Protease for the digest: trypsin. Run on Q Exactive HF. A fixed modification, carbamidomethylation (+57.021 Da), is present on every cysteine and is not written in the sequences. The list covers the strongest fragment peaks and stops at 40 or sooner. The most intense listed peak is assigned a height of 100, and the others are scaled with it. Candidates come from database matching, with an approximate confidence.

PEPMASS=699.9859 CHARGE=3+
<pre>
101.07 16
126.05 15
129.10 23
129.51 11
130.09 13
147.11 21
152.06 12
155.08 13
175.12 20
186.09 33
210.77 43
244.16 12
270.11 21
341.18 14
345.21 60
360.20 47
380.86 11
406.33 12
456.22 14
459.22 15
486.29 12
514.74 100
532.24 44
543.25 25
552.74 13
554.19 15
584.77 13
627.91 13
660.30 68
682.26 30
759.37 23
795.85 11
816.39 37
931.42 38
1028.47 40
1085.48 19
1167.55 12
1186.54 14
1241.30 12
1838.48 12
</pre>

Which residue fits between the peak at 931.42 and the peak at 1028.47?
Observed 97.05, residue mass 97.05, matched to proline (P).

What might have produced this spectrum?
GQTGSQGPAGATGPN(+0.98)GVQGDQGR [fairly high]

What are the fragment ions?
y10²⁺ 514.74; y6 660.30; y3 360.20; y5 532.24; y10 1028.47; y9 931.42; y8 816.39; b2 186.09; y11²⁺ 543.25; y7 759.37; b3-NH3 270.11; y1 175.12; y11 1085.48; imm Q 101.07; y12 1186.54; int. GP 155.08; y12-H2O²⁺ 584.77

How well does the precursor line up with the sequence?
The mass error is -5.4 ppm, as the calculated m/z is 699.9897.

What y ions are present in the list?
y1, y3, y5, y6, y7, y8, y9, y10, y11 and y12.

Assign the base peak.
At m/z 514.74: y10²⁺, corresponding to the last 10 residues (PNGVQGDQGR), charge 2+.